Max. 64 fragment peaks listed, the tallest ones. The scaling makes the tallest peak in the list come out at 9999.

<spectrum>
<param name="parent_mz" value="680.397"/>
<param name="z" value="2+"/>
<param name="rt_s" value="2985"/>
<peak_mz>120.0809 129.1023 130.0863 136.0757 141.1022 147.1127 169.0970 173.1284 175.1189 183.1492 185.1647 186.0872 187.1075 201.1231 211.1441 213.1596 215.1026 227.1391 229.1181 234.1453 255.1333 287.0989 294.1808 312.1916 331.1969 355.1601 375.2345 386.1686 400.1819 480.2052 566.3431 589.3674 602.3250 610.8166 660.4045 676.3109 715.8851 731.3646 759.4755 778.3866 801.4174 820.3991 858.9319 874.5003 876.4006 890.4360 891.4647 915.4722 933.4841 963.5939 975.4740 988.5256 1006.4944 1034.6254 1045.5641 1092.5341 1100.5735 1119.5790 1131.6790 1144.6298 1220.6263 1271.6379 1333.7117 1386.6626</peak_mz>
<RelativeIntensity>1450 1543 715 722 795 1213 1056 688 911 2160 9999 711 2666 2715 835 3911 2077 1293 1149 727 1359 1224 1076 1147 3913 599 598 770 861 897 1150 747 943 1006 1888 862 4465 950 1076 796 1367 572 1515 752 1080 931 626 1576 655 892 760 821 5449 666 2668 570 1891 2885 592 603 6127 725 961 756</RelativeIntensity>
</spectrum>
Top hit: DLPATIDFIVKK
Certainty: moderate, 75%
Other contenders: none close
Ion assignments: imm(F) 120.0809, y1-H2O 129.1023, y1-NH3 130.0863, y1 147.1127, a2 201.1231, b2 229.1181, y6++ 375.2345, y10++ 566.3431, y8 963.5939, y9 1034.6254, y10 1131.6790

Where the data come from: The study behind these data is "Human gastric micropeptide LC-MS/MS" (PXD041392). This sample is of Homo sapiens origin. Recorded for this sample: extract: 3-10 kDa ultrafiltration fraction. Proteins were subjected to digestion with trypsin. Acquisition: HCD on Orbitrap Fusion Lumos.